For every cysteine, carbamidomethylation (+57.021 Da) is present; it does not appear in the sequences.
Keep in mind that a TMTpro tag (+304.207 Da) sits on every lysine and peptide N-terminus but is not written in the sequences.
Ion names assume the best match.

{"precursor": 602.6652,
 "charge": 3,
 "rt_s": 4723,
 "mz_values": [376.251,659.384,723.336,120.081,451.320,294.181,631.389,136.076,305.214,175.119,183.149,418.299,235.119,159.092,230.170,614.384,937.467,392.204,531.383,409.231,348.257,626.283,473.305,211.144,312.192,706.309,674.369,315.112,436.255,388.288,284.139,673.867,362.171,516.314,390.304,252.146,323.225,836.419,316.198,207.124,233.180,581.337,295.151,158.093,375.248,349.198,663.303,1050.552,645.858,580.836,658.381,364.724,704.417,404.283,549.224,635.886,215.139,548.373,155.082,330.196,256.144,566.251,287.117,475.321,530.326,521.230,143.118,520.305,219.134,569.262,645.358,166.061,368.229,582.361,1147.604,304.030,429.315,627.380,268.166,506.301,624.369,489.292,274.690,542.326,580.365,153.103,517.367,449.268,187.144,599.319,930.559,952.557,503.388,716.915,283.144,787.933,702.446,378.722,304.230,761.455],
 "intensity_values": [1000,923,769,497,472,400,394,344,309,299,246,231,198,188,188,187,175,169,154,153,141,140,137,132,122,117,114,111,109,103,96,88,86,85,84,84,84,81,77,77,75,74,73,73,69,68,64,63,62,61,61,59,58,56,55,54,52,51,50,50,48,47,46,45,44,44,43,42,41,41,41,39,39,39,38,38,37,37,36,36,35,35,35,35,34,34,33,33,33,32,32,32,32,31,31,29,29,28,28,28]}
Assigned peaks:
mz,ion
175.119,y(1)
409.231,y(3)
569.262,y(4)
626.283,y(5)
723.336,y(6)
362.171,y(6)(2+)
836.419,y(7)
937.467,y(8)
1050.552,y(9)
1147.604,y(10)
376.251,b(1)
473.305,b(2)
659.384,b(3)
158.093,y(1)-17
295.151,y(2)-17
392.204,y(3)-17
706.309,y(6)-17
952.557,b(6)-18
348.257,a(1)
631.389,a(3)
155.082,internal PG
183.149,internal PL-28
187.144,internal LT-28
207.124,internal PH-28
211.144,internal PL
215.139,internal LT
235.119,internal PH
256.144,internal PW-28
268.166,internal LPG
284.139,internal PW
294.181,internal PLT-18
312.192,internal PLT
315.112,internal PGC
549.224,internal PGCPH
159.092,imm(W)
305.214,cleaved tag
Suggested sequence: APWPLTLPGCPHR
Posterior probability: 0.99
Modified residues: only the fixed ones; Molecular formula: C77[13C]7H129N21[15N]2O19S; Intensity explained: 59%; Cleavages seen: 11 of 12; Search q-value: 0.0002; Protein's organism: Rattus norvegicus; Neutral mass: 1804.974 Da

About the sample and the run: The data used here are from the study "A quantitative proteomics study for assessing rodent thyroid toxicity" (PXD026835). Sample source (organism): Rattus norvegicus. Conditions of this sample: strain: Wistar (RjHan:WI), male; material: liver; fraction: 1. enzyme=trypsin. MS2 spectra: HCD, acquired on Q Exactive HF.